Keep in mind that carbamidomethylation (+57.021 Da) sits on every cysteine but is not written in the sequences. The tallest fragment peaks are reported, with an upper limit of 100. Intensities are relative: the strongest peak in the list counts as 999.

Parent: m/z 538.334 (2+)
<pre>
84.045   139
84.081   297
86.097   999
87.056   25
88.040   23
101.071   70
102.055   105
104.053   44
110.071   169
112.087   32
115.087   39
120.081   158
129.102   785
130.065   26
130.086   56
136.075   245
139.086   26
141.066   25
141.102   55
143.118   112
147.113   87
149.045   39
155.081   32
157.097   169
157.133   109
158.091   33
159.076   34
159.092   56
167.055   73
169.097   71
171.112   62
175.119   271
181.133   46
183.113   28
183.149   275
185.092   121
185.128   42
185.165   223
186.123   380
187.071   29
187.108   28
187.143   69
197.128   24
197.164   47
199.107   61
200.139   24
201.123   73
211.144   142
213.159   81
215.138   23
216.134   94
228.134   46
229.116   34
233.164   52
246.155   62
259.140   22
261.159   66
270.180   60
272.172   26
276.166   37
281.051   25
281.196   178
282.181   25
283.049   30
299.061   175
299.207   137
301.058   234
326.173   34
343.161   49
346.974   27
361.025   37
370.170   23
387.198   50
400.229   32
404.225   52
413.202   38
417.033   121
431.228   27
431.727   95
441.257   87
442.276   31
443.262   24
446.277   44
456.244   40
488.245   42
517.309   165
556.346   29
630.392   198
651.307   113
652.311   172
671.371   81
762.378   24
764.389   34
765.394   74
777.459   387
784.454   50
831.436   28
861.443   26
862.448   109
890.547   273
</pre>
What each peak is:
mz,ion
84.05,imm Q-NH3
84.08,imm K-NH3
86.10,imm L/I
101.07,imm Q
112.09,imm R-NH3
120.08,imm F
158.09,y(1)-NH3
169.10,b(2)-NH3
175.12,y(1)
186.12,b(2)
259.14,y(2)-NH3
276.17,y(2)
281.20,b(3)-H2O
282.18,b(3)-NH3
299.21,b(3)
387.20,y(3)-NH3
404.23,y(3)
442.28,b(8)-H2O^2
446.28,b(4)
517.31,y(4)
630.39,y(5)
777.46,y(6)
890.55,y(7)
Putative IDs:
- GKLFILQTR, probability 99%
PTMs: none | Elemental formula: C50H86N14O12 | Calculated monoisotopic mass: 1074.6550 Da | Share of listed intensity explained: 40% | Cleavages seen: 7 of 8 | Order not shown by the fragments: G1-K2

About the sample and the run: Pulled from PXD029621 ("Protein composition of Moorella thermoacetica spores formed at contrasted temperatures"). The sample analysed here came from Moorella thermoacetica ATCC 39073. Experimental condition: strain: ATCC 39073; material: spores; treatment: sporulation at 55 °C; medium: meat liver agar; extract: total spore protein extract. The enzyme used for digestion was trypsin. The instrument was Exactive Plus, and the fragmentation method was HCD.